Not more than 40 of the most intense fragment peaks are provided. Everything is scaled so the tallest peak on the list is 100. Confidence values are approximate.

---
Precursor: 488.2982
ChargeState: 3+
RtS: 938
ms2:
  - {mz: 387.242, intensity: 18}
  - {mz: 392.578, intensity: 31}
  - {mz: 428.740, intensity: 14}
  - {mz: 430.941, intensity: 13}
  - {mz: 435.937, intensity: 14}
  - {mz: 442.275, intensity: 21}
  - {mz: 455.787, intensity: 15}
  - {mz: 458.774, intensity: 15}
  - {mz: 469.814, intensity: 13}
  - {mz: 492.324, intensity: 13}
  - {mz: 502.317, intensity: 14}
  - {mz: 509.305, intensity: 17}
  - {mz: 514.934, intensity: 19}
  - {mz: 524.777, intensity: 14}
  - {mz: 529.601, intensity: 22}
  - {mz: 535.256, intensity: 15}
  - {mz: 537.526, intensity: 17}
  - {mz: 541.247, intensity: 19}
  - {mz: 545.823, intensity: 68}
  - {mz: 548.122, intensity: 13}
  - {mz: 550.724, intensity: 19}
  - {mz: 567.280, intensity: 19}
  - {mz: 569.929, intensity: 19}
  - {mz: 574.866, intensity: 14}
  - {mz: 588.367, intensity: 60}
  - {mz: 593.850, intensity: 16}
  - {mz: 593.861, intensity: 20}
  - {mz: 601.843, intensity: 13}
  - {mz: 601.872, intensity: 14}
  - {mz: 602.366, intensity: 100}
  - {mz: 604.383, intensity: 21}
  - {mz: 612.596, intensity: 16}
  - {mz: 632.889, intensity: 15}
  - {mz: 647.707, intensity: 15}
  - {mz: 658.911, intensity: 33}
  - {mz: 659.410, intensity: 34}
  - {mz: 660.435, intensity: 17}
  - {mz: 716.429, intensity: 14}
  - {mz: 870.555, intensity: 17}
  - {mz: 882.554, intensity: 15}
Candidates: {"SRGIIKSKGYILQ": 0.90}
Modified residues: none | Calculated mass: 1461.8667 Da | Explained intensity: 32% | Cleavages seen: 4 of 12 | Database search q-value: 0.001 | Protein match: Glutamate--cysteine ligase regulatory subunit (Gclm, O09172) | Location: 256-268 | Precursor neutral mass: 1461.873 Da
Peak labels:
* 545.823 = b10++
* 593.850 = b11-NH3++
* 601.872 = y11-NH3++
* 602.366 = b11++
* 658.911 = b12++
* 659.410 = b12++ M+1
* 870.555 = b8

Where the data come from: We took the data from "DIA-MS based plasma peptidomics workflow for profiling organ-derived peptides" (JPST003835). The origin of the sample is Mus musculus. The sample: material: liver; extract: endogenous peptide extract. The peptides went into the measurement without being digested by a protease. Instrument used: timsTOF HT.